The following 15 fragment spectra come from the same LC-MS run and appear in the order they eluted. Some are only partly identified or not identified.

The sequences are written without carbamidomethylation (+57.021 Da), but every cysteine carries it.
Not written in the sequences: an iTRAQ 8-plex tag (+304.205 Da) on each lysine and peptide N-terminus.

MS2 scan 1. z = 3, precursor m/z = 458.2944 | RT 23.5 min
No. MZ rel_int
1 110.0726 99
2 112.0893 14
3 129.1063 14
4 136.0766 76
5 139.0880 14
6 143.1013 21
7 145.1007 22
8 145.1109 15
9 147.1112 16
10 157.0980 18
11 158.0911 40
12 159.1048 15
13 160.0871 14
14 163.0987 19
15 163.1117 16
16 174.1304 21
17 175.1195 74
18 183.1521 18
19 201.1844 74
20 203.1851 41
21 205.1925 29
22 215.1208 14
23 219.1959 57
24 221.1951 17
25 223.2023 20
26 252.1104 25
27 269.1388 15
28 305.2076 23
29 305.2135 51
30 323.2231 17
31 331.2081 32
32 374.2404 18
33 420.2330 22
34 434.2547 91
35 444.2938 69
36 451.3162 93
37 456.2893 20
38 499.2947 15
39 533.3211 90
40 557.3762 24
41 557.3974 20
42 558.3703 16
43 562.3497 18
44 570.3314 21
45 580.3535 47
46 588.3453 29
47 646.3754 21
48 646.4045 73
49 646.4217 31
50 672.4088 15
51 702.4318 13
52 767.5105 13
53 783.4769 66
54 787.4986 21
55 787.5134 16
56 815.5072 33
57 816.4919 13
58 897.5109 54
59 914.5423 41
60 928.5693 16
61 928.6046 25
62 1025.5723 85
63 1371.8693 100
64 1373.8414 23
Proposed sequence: RGSPLLIGVR as its M+1 isotope (confidence 80%)
Precursor neutral mass: 1371.861 Da (M+1 peak)
Fragment assignments: 158.09 -> y1-NH3, 175.12 -> y1, 305.21 -> intact tag, 331.21 -> y3, 444.29 -> y4, 456.29 -> y9²⁺, 557.38 -> y5, 588.35 -> b3-NH3, 702.43 -> b4, 767.51 -> y7, 787.51 -> a5, 815.51 -> b5, 928.60 -> b6, 1371.87 -> precursor

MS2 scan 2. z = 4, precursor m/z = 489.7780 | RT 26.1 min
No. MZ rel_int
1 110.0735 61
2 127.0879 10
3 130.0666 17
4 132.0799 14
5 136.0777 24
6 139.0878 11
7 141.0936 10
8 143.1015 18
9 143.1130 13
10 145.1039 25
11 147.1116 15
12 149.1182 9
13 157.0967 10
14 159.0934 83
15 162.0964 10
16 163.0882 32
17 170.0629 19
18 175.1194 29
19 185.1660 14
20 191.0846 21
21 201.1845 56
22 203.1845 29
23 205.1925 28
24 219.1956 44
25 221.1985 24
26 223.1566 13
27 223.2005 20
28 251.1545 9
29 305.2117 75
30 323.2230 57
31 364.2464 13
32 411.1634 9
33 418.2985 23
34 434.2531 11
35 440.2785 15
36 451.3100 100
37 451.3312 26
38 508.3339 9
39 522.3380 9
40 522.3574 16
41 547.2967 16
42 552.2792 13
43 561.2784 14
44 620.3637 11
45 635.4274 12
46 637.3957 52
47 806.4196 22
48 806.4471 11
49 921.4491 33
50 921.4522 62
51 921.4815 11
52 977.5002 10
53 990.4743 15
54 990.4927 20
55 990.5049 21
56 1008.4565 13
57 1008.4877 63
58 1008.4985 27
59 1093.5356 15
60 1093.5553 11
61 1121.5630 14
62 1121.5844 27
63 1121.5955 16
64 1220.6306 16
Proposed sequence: RTEDDSLVVWK (confidence 90%)
Cleavages seen: 7 of 10 | Taxon: Felis catus | Precursor neutral mass: 1955.083 Da
Fragment assignments: 159.09 -> imm. W, 305.21 -> intact tag, 451.31 -> y1, 552.28 -> b7-H2O²⁺, 561.28 -> b7²⁺, 620.36 -> y2-NH3, 637.40 -> y2, 806.42 -> b4, 921.45 -> b5, 990.47 -> b6-H2O, 1008.49 -> b6, 1121.58 -> b7, 1220.63 -> b8

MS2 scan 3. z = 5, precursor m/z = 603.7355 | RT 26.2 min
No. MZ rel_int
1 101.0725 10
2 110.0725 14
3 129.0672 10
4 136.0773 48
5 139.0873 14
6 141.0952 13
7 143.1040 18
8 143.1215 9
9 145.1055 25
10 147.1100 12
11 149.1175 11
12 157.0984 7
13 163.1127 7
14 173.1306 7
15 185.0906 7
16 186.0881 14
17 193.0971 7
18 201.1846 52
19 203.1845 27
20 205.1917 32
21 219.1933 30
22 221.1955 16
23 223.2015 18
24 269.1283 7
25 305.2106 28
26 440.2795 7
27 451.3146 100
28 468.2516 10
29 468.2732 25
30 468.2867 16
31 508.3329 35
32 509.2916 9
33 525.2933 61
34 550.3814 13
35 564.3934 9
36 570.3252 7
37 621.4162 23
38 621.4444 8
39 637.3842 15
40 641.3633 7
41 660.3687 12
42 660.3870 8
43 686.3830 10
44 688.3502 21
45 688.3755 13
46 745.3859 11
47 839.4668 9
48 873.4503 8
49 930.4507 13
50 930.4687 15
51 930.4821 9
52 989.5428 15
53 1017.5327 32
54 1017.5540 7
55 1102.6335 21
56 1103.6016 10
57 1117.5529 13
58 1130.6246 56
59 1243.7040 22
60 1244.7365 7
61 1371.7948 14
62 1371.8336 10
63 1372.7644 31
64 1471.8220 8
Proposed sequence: none found
Precursor neutral mass: 3013.641 Da

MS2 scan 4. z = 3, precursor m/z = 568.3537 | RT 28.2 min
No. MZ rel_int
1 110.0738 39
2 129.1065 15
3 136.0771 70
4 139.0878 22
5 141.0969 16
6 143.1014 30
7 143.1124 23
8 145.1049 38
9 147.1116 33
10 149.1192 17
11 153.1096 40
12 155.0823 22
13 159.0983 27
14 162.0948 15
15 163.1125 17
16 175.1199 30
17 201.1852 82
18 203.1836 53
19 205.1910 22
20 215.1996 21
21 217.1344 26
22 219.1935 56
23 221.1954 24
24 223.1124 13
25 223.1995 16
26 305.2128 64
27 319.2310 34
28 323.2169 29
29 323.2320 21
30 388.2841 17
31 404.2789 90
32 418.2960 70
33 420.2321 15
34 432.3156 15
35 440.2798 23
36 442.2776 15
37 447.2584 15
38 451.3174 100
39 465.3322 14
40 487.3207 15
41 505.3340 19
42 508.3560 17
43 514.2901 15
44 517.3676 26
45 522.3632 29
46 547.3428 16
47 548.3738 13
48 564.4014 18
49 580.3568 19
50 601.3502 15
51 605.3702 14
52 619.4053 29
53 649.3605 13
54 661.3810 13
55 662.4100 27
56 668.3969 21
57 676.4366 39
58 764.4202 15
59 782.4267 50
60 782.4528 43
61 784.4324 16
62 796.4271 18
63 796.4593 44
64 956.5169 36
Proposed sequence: unidentified
Precursor neutral mass: 1702.039 Da

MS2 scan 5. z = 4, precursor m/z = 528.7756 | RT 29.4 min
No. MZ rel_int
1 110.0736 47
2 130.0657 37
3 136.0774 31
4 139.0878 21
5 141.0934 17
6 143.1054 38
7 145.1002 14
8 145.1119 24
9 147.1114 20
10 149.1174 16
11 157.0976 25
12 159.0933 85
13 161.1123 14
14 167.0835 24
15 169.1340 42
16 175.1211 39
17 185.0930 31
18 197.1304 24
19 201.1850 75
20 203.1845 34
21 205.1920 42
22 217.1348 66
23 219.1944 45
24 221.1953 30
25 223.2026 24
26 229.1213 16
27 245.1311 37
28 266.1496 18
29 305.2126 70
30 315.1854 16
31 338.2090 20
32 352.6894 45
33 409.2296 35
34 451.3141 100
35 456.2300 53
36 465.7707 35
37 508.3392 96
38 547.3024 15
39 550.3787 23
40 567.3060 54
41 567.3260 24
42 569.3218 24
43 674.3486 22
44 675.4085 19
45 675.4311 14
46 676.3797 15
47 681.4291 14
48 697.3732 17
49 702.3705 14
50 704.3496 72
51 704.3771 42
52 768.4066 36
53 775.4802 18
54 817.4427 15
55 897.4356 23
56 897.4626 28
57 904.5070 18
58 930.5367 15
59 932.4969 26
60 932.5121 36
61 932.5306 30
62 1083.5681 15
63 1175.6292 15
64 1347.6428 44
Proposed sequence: unassigned
Precursor neutral mass: 2111.073 Da

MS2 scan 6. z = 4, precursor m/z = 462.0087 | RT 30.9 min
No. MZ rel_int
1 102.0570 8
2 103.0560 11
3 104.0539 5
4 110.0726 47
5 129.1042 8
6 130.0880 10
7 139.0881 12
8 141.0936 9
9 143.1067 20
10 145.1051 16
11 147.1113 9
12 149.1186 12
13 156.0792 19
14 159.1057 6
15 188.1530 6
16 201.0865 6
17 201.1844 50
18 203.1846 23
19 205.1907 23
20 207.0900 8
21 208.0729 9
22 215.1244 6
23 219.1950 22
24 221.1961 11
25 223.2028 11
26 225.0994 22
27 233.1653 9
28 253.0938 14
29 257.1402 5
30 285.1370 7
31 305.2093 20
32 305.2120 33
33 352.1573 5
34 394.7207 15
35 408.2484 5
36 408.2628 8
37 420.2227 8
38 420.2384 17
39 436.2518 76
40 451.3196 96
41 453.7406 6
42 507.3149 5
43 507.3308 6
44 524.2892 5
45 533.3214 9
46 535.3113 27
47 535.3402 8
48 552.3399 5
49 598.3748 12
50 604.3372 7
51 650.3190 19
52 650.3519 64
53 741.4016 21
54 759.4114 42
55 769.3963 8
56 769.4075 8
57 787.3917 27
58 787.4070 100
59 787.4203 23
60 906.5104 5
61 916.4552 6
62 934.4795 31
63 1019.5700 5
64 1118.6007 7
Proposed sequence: no confident match
Precursor neutral mass: 1844.006 Da

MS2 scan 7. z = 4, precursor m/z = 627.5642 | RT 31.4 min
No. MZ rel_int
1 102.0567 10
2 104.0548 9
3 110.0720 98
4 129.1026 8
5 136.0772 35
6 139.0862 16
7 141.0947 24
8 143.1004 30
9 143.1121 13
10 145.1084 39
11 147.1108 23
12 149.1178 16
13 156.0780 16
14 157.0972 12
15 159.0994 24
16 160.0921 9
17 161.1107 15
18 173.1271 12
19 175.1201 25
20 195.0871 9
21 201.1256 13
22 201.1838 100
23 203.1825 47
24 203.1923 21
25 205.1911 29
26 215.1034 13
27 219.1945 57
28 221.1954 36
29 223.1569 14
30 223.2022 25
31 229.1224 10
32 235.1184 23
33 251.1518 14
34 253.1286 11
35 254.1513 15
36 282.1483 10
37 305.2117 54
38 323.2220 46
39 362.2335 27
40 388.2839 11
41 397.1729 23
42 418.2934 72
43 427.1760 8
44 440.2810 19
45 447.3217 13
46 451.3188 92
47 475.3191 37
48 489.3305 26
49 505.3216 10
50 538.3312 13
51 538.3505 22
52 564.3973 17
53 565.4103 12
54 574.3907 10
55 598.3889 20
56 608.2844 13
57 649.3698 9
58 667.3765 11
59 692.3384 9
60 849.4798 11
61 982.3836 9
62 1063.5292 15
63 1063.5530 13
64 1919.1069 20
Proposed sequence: none found
Precursor neutral mass: 2506.228 Da

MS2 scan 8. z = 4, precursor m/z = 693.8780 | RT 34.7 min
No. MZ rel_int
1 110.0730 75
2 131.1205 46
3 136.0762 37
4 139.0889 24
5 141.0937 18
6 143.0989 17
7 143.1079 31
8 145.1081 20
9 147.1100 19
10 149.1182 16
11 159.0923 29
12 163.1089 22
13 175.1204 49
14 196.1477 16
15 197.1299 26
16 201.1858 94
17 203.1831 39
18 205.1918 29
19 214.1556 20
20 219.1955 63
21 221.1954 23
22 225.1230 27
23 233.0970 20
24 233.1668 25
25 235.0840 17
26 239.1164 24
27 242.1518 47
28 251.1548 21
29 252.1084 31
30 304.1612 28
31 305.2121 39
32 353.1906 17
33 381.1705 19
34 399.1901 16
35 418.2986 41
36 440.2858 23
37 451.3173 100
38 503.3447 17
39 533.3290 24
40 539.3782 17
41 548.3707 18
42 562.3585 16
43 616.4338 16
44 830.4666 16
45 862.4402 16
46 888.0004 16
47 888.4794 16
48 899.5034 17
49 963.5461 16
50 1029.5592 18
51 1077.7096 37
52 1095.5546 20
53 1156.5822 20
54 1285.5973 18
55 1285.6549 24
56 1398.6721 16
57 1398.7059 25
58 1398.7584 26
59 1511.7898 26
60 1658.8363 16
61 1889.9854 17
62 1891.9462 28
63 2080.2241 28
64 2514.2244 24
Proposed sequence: unidentified
Precursor neutral mass: 2771.483 Da

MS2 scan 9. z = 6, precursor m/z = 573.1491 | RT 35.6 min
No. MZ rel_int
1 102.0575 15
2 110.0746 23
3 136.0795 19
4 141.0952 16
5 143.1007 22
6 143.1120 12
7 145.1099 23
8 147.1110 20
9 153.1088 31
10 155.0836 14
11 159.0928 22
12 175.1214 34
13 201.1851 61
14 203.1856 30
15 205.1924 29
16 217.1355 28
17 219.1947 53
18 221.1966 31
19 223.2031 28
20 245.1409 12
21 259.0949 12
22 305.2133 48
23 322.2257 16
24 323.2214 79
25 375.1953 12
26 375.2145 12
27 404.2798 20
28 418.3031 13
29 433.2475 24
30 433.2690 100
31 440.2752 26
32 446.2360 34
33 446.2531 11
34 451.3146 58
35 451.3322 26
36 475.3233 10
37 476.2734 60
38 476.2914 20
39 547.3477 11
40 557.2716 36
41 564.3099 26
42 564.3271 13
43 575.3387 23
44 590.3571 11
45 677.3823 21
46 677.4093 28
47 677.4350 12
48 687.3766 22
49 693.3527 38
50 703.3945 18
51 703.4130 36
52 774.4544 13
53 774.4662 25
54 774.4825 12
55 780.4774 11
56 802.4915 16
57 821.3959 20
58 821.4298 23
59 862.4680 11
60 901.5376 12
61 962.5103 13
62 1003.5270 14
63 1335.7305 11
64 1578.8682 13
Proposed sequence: unidentified
Precursor neutral mass: 3432.851 Da

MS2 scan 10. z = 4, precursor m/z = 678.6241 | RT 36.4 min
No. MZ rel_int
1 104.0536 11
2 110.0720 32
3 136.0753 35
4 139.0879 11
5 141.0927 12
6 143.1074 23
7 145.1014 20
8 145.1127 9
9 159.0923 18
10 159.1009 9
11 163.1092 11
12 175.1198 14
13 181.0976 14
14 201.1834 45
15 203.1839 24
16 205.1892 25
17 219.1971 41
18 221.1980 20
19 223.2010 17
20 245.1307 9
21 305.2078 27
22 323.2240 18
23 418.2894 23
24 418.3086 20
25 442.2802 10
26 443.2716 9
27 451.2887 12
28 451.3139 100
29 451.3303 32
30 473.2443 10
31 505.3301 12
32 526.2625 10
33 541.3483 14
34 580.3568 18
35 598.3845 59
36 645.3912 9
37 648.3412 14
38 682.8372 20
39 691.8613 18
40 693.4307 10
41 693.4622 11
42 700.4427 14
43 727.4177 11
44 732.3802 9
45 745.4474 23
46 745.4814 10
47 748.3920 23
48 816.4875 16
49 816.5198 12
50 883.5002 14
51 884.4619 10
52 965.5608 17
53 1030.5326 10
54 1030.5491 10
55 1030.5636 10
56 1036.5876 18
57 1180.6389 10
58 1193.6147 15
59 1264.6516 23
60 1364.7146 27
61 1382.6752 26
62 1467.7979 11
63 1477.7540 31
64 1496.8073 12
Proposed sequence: HVGGPMFYASTVGLPTVLEK (confidence 50%)
Precursor neutral mass: 2710.467 Da
Fragment assignments: 104.05 -> imm. M, 110.07 -> imm. H, 136.08 -> imm. Y, 442.28 -> b1, 451.31 -> y1, 541.35 -> b2, 580.36 -> y2, 693.46 -> y3, 1030.55 -> b7, 1193.61 -> b8, 1264.65 -> b9

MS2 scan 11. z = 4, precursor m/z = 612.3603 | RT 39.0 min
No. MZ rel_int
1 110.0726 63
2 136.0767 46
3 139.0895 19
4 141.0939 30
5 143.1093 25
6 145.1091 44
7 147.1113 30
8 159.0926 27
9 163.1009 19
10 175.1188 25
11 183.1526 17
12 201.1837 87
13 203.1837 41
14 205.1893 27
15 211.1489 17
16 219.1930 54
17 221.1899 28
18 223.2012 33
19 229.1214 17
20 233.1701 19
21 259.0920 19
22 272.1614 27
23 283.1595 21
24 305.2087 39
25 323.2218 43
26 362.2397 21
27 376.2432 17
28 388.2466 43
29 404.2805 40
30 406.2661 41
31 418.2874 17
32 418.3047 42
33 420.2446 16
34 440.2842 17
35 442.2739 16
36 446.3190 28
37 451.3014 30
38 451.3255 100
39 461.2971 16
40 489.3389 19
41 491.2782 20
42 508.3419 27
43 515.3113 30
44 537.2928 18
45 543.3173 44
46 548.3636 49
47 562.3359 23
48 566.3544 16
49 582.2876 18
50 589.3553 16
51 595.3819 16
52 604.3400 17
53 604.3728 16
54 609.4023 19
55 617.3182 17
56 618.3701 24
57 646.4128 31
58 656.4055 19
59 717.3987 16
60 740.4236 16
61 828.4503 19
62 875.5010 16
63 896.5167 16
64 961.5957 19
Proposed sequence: unknown
Precursor neutral mass: 2445.412 Da

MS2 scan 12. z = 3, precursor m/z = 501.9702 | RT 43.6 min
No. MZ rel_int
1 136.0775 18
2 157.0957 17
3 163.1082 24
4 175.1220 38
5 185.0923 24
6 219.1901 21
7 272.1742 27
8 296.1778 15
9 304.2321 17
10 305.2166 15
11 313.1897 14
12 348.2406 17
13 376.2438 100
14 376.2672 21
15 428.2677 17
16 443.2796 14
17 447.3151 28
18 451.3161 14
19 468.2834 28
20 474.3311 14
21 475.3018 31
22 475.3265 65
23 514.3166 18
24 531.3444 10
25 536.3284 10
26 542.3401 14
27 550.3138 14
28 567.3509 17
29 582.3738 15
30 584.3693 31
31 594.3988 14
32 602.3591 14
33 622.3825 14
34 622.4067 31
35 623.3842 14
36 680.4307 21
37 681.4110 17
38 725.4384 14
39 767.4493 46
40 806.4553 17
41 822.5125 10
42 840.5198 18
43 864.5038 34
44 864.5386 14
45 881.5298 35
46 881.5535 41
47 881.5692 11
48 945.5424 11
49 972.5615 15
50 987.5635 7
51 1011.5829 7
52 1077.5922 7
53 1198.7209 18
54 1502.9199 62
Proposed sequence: none found
Precursor neutral mass: 1502.889 Da

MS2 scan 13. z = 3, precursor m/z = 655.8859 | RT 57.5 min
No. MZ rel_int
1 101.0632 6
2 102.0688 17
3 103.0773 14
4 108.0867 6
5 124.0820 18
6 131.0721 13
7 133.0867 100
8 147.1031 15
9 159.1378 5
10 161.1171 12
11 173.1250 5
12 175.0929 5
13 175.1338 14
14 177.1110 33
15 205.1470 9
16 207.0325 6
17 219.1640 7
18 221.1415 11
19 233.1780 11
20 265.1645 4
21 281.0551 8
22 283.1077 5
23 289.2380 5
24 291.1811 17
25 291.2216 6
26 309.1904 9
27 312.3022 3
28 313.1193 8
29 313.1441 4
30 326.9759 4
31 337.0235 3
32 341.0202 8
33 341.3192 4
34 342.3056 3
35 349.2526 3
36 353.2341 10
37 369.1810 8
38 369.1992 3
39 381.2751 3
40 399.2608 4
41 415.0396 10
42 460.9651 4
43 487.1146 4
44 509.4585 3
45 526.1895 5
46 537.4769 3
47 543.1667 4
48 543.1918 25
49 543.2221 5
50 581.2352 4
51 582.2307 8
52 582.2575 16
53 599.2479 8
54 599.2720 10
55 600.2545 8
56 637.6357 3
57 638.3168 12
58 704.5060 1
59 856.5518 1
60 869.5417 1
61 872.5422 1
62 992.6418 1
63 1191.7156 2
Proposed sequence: unidentified
Precursor neutral mass: 1964.636 Da

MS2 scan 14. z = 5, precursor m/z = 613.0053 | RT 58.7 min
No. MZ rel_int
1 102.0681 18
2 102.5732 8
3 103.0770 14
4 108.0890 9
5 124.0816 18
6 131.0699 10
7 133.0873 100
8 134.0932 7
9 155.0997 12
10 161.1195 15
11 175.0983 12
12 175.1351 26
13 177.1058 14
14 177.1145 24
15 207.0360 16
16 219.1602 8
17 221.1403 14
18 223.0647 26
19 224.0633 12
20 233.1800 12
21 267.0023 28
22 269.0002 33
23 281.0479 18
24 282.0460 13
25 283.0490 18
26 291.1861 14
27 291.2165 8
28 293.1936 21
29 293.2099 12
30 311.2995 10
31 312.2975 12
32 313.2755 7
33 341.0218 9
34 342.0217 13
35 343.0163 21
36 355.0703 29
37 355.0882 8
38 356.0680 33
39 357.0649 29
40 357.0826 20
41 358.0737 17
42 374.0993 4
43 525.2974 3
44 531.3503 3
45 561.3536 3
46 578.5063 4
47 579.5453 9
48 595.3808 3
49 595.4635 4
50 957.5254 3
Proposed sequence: unidentified
Precursor neutral mass: 3059.990 Da

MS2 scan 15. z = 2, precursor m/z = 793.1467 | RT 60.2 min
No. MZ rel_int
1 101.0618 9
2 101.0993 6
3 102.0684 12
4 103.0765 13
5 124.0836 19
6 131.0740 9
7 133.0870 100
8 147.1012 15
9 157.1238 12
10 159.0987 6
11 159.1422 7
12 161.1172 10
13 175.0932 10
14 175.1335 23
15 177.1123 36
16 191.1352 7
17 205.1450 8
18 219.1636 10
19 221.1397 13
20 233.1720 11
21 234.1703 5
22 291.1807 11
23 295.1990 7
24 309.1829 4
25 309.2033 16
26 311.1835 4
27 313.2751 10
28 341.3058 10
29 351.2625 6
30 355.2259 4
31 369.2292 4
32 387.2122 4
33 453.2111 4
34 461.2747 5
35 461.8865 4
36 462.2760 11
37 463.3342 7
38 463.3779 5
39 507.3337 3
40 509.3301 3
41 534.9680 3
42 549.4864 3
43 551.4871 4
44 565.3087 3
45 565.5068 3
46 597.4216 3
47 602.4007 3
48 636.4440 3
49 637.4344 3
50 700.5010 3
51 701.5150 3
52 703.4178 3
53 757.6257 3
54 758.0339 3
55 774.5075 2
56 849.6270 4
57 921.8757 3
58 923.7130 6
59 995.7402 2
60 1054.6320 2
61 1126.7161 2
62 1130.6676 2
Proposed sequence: not identified
Precursor neutral mass: 1584.279 Da

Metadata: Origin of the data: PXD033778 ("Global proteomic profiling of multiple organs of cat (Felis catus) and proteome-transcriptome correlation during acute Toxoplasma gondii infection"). Species of origin: Felis catus. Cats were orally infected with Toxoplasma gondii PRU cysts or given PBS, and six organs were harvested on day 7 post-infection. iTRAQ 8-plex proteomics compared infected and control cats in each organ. Sample details: time: 7 days post-infection. Digestion protease: trypsin. The measurements were made on TripleTOF 5600.